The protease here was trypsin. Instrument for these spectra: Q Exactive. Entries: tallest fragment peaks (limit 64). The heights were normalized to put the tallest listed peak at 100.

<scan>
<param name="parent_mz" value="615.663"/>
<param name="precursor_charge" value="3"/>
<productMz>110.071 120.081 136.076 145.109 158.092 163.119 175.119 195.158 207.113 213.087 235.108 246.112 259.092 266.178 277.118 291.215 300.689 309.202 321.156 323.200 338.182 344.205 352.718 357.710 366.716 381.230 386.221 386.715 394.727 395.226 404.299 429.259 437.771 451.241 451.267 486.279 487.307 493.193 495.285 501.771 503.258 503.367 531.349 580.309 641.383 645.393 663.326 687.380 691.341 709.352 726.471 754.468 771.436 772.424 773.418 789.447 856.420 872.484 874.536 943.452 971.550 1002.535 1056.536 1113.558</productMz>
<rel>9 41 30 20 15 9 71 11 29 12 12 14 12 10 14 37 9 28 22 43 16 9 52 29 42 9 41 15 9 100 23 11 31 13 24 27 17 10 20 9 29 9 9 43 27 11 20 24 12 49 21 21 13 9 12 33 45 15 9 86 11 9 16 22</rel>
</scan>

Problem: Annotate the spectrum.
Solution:
y_1	175.119
y_2	338.182
y_3	451.267
y_4	580.309
y_5	709.352
y_6	856.420
y_7	943.452
y_8	1056.536
y_9	1113.558
b_2	531.349
b_2 2+	266.178
b_3	645.393
b_3 2+	323.200
b_4 2+	366.716
b_5	789.447
b_5 2+	395.226
b_7 2+	495.285
y_1-NH3	158.092
y_2-NH3	321.156
y_5-H2O	691.341
b_4-H2O 2+	357.710
b_5-H2O	771.436
b_5-NH3	772.424
b_5-H2O 2+	386.221
b_5-NH3 2+	386.715
b_7-H2O	971.550
b_7-H2O 2+	486.279
int SF-CO	207.113
int SF	235.108
int EE	259.092
int FE	277.118
int SFEE	493.193
immonium F	120.081
immonium Y	136.076
tag ion	145.109

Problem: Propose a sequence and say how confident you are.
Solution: (itraq4)-K(itraq4)NNSGLSFEELYR
Match confidence: 99%

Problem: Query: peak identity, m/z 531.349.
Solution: Identity of m/z 531.349: b_2 - the first 2 residues (KN), charge 1+.

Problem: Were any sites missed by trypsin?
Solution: Cleavage was missed after K1, for a total of 1.

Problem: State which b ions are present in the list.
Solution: b2, b3, b4, b5 and b7.

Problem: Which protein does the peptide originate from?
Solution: Cullin-3 (Cul3, Q9JLV5), residues 47 to 59 (other genes whose proteins hold it: 1).